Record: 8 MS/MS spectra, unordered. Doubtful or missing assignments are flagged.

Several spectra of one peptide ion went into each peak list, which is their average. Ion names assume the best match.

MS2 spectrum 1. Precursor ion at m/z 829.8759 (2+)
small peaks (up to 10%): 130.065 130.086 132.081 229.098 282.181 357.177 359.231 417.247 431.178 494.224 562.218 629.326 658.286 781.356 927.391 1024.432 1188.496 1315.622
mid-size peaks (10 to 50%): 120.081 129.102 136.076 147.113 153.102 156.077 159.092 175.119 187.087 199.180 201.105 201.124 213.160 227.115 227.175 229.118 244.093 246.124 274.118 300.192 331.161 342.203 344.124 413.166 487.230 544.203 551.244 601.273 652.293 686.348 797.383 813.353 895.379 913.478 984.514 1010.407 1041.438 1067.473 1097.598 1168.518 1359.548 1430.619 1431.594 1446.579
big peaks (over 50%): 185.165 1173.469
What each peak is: {"120.081": "imm(F)", "136.076": "imm(Y)", "156.077": "y1", "199.180": "a2", "227.115": "y2", "227.175": "b2", "342.203": "b3", "487.230": "y4", "601.273": "y5", "658.286": "PDNPYA internal", "813.353": "y7", "927.391": "y8", "1041.438": "y9", "1188.496": "y10"}
Suggested sequence: LLDQ(+0.98)FNNPDNPYAH (tentative, 55%); or LLDQFN(+0.98)NPDNPYAH (tentative, 40%)
Positional isomers that this scan does not fully resolve.
Source protein: Cysteine synthase B (cysM, P16703) | Taxon: Escherichia coli

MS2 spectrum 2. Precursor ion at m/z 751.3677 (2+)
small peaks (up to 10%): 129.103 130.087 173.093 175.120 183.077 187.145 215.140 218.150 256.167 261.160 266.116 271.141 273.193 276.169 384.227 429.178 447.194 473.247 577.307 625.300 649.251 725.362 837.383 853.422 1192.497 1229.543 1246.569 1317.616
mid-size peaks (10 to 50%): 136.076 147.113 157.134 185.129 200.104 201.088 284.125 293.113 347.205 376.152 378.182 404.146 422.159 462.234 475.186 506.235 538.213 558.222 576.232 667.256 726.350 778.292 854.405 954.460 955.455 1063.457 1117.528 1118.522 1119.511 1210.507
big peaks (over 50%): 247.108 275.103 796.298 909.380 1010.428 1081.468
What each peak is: {"136.076": "imm(Y)", "157.134": "a2", "175.120": "y1", "185.129": "b2", "256.167": "b3", "276.169": "y2", "347.205": "y3", "384.227": "b4", "462.234": "y4", "625.300": "y5", "726.350": "y6", "837.383": "y7-NH3", "854.405": "y7", "955.455": "y8", "1118.522": "y9", "1119.511": "y9 isotope", "1229.543": "y10-NH3", "1246.569": "y10", "1317.616": "y11"}
Suggested sequence: LAAQYTQTYN(+0.98)ATR (firm, 99%)
Bonds covered: 11 of 12 | Source protein: Outer membrane porin C (ompC, P06996) | Taxon: Escherichia coli

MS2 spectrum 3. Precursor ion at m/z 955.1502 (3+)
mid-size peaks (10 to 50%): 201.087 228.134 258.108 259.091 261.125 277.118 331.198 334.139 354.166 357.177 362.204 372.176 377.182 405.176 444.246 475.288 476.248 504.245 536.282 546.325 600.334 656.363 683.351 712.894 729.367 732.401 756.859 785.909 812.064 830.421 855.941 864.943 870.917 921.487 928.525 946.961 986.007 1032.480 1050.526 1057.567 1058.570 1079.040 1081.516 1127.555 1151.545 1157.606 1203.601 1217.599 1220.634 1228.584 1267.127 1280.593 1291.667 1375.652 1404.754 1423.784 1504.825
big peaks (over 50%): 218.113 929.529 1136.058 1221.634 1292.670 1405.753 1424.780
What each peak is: {"201.087": "y2-NH3", "218.113": "y2", "331.198": "y3", "354.166": "IEE-H2O internal", "372.176": "IEE internal", "377.182": "NYV internal", "444.246": "b4", "600.334": "b6", "729.367": "b13^2", "785.909": "b14^2", "855.941": "b16-H2O^2", "864.943": "b16^2", "921.487": "b17^2", "986.007": "b18^2", "1050.526": "b19^2", "1079.040": "b20^2", "1127.555": "b21-NH3^2", "1136.058": "b21^2", "1157.606": "b11", "1217.599": "b22^2", "1267.127": "b23^2"}
Suggested sequence: KVTDGVVTDEIHYLSAIEEGNYVIAQ (firm, 99%)
Bonds covered: 14 of 25 | Source protein: DNA-directed RNA polymerase subunit beta (rpoB, P0A8V2) | Taxon: Escherichia coli

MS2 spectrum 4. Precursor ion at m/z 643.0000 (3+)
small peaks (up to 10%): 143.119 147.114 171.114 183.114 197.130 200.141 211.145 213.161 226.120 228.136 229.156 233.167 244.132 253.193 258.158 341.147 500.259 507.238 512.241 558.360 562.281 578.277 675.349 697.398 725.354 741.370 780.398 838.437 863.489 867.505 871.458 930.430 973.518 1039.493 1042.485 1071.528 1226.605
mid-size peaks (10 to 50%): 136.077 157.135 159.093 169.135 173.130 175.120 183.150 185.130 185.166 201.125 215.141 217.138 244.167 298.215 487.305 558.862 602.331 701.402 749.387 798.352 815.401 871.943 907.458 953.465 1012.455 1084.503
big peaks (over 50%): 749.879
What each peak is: {"143.119": "AV-CO internal", "157.135": "a2", "159.093": "imm(W)", "171.114": "AV internal", "175.120": "y1", "185.130": "b2", "226.120": "PQ internal", "298.215": "b3", "487.305": "y5", "602.331": "y6", "701.402": "y7", "741.370": "y13-NH3^2", "749.879": "y13^2", "798.352": "PQRDWD internal", "815.401": "y14^2", "871.943": "y15^2", "907.458": "y16^2", "1226.605": "b10"}
Suggested sequence: LALMPQRDWDVN(+0.98)AAAVR (firm, 99%)
Bonds covered: 8 of 16 | Source protein: Catalase-peroxidase (katG, P13029) | Taxon: Escherichia coli

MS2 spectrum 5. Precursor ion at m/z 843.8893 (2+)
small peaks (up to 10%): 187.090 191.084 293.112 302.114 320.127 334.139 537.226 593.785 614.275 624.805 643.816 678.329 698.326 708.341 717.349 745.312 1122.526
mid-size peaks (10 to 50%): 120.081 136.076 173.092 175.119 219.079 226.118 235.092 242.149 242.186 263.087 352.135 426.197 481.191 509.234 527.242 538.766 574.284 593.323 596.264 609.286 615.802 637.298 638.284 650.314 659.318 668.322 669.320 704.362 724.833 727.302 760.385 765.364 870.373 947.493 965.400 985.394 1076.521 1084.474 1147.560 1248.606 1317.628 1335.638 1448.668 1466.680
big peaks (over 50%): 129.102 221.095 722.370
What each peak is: {"136.076": "imm(Y)", "173.092": "AT internal", "191.084": "SM-CO internal", "219.079": "SM internal", "221.095": "y2", "226.118": "PQ internal", "235.092": "MM-CO internal", "242.186": "b2", "263.087": "MM internal", "293.112": "YE internal", "302.114": "TSM-H2O internal", "320.127": "TSM internal", "352.135": "y3", "426.197": "PQEA internal", "481.191": "TSYE internal", "527.242": "PQEAT internal", "538.766": "b9^2", "574.284": "b10^2", "593.323": "b5", "614.275": "PQEATS internal", "615.802": "b11-H2O^2", "624.805": "b11^2", "659.318": "b12-H2O^2", "668.322": "b12^2", "704.362": "b6-H2O", "722.370": "b6", "724.833": "b13-H2O^2", "965.400": "y9", "1076.521": "b9", "1147.560": "b10", "1248.606": "b11", "1317.628": "b12-H2O", "1335.638": "b12", "1448.668": "b13-H2O", "1466.680": "b13"}
Suggested sequence: LKTSYEPQEATSMMA (firm, 99%)
Bonds covered: 8 of 14 | Source protein: Protease HtpX (htpX, P23894) | Taxon: Escherichia coli

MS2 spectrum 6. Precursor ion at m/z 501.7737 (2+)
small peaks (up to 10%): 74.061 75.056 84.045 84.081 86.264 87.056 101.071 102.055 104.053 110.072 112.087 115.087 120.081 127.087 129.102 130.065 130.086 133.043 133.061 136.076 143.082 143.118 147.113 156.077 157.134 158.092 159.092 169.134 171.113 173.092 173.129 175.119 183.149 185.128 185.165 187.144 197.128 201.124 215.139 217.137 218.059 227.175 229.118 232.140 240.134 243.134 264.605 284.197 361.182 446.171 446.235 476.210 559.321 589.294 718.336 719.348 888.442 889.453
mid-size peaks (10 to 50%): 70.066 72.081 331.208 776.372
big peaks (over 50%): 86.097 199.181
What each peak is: {"72.081": "imm(V)", "86.097": "imm(L/I)", "112.087": "imm(R-NH3)", "133.043": "imm(C(cam))", "143.118": "IG-CO internal", "158.092": "y1-NH3", "171.113": "IG internal", "175.119": "y1", "199.181": "a2", "201.124": "ID-CO internal", "218.059": "GC(+57.02) internal", "227.175": "b2", "229.118": "ID internal", "232.140": "y2", "284.197": "b3", "331.208": "y3", "446.171": "GC(+57.02)ID internal", "446.235": "y4", "559.321": "y5", "719.348": "y6", "776.372": "y7", "889.453": "y8"}
Suggested sequence: LIGC(+57.02)IDVGR (firm, 99%)
Bonds covered: 8 of 8

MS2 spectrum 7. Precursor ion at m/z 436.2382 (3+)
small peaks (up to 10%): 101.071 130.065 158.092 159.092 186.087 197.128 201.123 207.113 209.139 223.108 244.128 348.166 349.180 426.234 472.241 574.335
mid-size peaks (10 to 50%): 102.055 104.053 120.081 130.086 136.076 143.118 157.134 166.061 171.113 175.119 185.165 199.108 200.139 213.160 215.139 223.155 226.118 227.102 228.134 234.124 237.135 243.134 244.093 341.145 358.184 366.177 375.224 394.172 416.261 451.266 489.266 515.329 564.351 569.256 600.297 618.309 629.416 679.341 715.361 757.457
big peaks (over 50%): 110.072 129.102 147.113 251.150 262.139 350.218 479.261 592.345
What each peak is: {"102.055": "imm(E)", "110.072": "imm(H)", "129.102": "y1-H2O", "130.086": "y1-NH3", "147.113": "y1", "199.108": "PE-CO internal", "200.139": "NI-CO internal", "209.139": "HV-CO internal", "215.139": "EL-CO internal", "223.155": "a2", "227.102": "PE internal", "228.134": "NI internal", "237.135": "HV internal", "243.134": "EL internal", "244.093": "EN internal", "244.128": "y2-H2O", "251.150": "b2", "262.139": "y2", "341.145": "PEN internal", "348.166": "HVE-H2O internal", "349.180": "y6-H2O^2", "350.218": "b3", "358.184": "y6^2", "366.177": "HVE internal", "375.224": "y3", "451.266": "a4", "472.241": "y4-NH3", "479.261": "b4", "489.266": "y4", "564.351": "a5", "569.256": "PENID internal", "574.335": "b5-H2O", "592.345": "b5", "600.297": "y5-H2O", "618.309": "y5", "715.361": "y6"}
Suggested sequence: LHVELPENIDK (firm, 99%)
Bonds covered: 9 of 10 | Source protein: Sensor protein PhoQ (phoQ, P23837) | Taxon: Escherichia coli

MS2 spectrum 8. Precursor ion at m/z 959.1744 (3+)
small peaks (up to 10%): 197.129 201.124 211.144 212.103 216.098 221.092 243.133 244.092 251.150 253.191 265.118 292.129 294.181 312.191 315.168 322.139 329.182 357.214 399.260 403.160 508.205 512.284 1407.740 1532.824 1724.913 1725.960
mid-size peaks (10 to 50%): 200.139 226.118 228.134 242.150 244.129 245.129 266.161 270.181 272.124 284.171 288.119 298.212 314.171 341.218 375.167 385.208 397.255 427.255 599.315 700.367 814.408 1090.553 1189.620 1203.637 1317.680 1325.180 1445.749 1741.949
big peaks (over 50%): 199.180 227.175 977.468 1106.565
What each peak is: {"199.180": "a2", "211.144": "PL internal", "216.098": "NT internal", "221.092": "GY internal", "227.175": "b2", "244.129": "DK internal", "251.150": "LH internal", "265.118": "YT internal", "266.161": "y2-H2O", "272.124": "AEA internal", "284.171": "y2", "288.119": "TAD internal", "292.129": "AGY internal", "294.181": "PLT-H2O internal", "298.212": "b3", "312.191": "PLT internal", "314.171": "LAE internal", "315.168": "ADK internal", "322.139": "GYT internal", "385.208": "LAEA internal", "397.255": "y3", "399.260": "a4", "427.255": "b4", "512.284": "y4", "599.315": "y5", "700.367": "y6", "814.408": "y7", "977.468": "y8", "1090.553": "y9", "1189.620": "y21^2", "1203.637": "y10", "1325.180": "y24^2", "1724.913": "y15-H2O"}
Suggested sequence: LLAEAGYTADKPLTIN(+0.98)LLYNTSDLHK (firm, 99%)
Bonds covered: 13 of 25 | Source protein: Periplasmic oligopeptide-binding protein OppA (oppA, P23843) | Taxon: Escherichia coli

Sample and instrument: Species: Escherichia coli. Ion dissociation was performed by HCD.